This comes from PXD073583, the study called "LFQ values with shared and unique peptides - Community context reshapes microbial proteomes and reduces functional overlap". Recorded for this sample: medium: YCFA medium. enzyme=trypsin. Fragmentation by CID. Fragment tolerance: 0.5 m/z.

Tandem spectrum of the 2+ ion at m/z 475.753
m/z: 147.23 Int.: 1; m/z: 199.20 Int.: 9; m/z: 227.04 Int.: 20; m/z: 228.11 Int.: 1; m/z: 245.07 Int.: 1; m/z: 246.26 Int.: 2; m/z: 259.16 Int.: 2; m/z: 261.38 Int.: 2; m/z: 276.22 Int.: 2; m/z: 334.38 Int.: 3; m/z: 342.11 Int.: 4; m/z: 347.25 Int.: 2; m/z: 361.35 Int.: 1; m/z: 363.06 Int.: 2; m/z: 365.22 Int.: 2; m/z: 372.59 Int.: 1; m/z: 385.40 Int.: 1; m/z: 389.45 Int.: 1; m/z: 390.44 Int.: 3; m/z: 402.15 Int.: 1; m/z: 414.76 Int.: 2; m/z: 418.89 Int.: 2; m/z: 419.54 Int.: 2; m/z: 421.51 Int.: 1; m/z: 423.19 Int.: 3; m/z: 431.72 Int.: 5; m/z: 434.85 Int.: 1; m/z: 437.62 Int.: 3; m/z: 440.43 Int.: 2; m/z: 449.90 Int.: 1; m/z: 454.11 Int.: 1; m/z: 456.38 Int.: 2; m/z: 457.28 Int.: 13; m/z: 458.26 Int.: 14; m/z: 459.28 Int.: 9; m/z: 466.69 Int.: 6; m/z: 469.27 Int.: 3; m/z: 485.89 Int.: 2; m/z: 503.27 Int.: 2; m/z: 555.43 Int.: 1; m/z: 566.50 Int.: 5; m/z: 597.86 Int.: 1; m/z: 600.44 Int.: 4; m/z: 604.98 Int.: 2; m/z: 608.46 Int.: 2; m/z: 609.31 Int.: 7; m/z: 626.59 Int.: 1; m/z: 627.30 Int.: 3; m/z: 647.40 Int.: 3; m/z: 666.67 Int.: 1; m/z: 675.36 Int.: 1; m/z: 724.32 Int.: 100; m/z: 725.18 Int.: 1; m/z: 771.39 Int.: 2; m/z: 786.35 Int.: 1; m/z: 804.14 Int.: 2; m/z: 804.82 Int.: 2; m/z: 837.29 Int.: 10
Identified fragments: 423.19 = y3+ +FEK; 609.31 = y4+ +W; 724.32 = y5+ +D; 837.29 = y6+ +L; 227.04 = b2+ +LL; 342.11 = b3+ +D; 199.20 = a2+; 647.40 = a5+; 466.69 = p-H2O++; 725.18 = y5+ isotope
Leading candidate: LLDWFEK (prob. 0.99)
PTMs: none
Calculated monoisotopic mass: 949.4909 Da
Explained intensity: 57%
Bond coverage: 4 of 6
From protein: ATP synthase subunit alpha (atpA, A0A1M6DXS7)
Observed mass: 949.491 Da